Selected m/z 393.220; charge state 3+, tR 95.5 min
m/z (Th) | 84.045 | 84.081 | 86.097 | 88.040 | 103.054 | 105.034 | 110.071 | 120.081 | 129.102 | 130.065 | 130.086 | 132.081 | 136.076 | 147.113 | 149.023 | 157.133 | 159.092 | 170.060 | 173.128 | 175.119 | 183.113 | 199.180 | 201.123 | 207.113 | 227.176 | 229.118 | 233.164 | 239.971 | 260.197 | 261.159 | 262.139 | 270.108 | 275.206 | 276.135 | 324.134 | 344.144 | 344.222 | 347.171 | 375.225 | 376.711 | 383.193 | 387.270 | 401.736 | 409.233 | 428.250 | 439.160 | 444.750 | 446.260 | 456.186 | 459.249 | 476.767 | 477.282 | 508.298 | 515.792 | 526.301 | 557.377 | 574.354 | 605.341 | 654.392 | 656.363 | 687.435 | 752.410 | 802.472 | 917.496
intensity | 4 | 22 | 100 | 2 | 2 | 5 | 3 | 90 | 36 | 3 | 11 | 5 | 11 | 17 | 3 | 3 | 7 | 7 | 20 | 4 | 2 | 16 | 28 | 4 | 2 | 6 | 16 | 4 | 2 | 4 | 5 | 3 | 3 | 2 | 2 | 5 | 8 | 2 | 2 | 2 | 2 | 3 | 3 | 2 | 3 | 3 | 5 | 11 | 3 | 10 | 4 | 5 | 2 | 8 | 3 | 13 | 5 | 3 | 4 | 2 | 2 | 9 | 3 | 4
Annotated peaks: 84.08 (immonium K-NH3), 86.10 (immonium L/I), 88.04 (immonium D), 120.08 (immonium F), 129.10 (y1-H2O), 130.09 (y1-NH3), 147.11 (y1), 201.12 (LD-CO internal), 229.12 (LD internal), 233.16 (a2), 261.16 (b2), 262.14 (y2), 344.14 (LDD internal), 344.22 (y6^2), 375.23 (y3), 401.74 (y7^2), 428.25 (y4-H2O), 446.26 (y4), 459.25 (y8^2), 515.79 (y9^2), 574.35 (y5), 687.44 (y6), 802.47 (y7), 917.50 (y8)
Proposed sequence: FLDDLKALDK - almost certain, 99%
Molecular formula: C54H88N12O17 | Share of listed intensity explained: 68% | Backbone bonds with an ion: 9 of 9 | Precursor neutral mass: 1176.638 Da

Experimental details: Species listed for the study: Homo sapiens and Mus musculus. Enzymatic digestion was performed using trypsin. MS instrument: Q Exactive.